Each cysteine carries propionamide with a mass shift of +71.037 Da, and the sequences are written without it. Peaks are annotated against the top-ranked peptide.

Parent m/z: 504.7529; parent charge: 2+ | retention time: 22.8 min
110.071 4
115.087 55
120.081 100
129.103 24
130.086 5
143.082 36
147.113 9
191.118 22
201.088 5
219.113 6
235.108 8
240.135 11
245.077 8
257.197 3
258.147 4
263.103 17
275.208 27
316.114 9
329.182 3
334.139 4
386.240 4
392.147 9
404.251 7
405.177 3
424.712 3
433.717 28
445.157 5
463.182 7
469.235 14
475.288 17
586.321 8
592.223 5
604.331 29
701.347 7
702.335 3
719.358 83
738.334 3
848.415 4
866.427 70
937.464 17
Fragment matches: 115.087 [a2], 120.081 [immonium F], 129.103 [y1-H2O], 130.086 [y1-NH3], 143.082 [b2], 147.113 [y1], 191.118 [int AF-CO], 201.088 [int EA], 219.113 [int AF], 235.108 [int FD-CO], 240.135 [int EK-H2O], 245.077 [int DE], 257.197 [y2-H2O], 258.147 [int EK], 263.103 [int FD], 275.208 [y2], 316.114 [int DEA], 329.182 [int AEK], 334.139 [int AFD], 386.240 [y3-H2O], 392.147 [int FDE], 404.251 [y3], 405.177 [b4], 424.712 [y7-H2O(2+)], 433.717 [y7(2+)], 445.157 [int DEAE], 463.182 [int AFDE], 469.235 [y8(2+)], 475.288 [y4], 586.321 [y5-H2O], 604.331 [y5], 701.347 [y6-H2O], 702.335 [y6-NH3], 719.358 [y6], 848.415 [y7-H2O], 866.427 [y7], 937.464 [y8]
Sequence: AAFDEAEKK - almost certain, 99%
Formula: C44H69N11O16 | Mass error: -1.1 ppm | Matched intensity: 98% | Bond coverage: 8 of 8 | Measured neutral mass: 1007.491 Da

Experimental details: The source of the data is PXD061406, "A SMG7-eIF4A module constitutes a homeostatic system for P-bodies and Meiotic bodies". Sample: Arabidopsis thaliana. Proteolysis: trypsin. MS instrument: LTQ Orbitrap Elite | fragmentation: HCD.